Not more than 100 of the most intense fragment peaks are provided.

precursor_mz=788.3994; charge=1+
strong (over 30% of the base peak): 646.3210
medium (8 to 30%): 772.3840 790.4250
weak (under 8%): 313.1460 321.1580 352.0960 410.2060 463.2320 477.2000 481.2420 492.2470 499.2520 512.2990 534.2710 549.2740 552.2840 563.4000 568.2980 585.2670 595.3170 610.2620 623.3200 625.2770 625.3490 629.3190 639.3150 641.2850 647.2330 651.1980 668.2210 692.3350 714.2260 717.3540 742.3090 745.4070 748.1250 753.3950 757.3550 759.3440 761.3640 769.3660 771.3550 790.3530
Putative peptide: AAPGPSAAF (0.99)
Elemental formula: C36H53N9O11 | Precursor error: +7.2 ppm | Organism: Homo sapiens | Observed mass: 787.392 Da
What each peak is: 492.2470 [y5]; 549.2740 [y6]; 646.3210 [y7]; 717.3540 [y8]; 481.2420 [b6]; 552.2840 [b7]; 623.3200 [b8]; 463.2320 [b6-H2O]; 534.2710 [b7-H2O]; 595.3170 [a8]; 771.3550 [parent-NH3]; 313.1460 [internal GPSA]; 410.2060 [internal PGPSA]

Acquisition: The sample comes from Homo sapiens. Conditions of this sample: material: pancreatic islets; clinical group: non-diabetic donor; treatment: none (untreated); extract: HLA class I-bound peptides (W6/32 immunoprecipitation). The samples were not digested with a protease. Note that the instrument was timsTOF SCP.